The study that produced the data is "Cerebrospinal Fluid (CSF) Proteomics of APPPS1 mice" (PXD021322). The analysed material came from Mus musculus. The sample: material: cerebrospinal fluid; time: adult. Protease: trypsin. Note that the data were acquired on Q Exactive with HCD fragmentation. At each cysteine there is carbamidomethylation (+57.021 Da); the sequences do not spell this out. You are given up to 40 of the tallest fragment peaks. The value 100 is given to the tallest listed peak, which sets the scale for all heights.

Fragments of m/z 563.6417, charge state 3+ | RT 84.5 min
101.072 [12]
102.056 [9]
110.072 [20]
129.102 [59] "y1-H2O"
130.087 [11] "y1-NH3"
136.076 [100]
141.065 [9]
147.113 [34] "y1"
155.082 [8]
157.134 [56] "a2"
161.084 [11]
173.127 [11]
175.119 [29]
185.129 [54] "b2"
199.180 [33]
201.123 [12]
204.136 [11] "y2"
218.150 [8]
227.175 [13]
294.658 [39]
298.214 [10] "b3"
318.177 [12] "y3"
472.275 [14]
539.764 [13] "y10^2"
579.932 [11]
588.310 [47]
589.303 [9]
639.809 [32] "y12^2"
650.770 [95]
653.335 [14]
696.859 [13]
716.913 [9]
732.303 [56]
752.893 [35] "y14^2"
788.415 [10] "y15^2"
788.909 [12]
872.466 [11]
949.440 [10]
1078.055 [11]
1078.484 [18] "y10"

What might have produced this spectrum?
IALITVSDKDTDVNGK
Est. probability: 0.99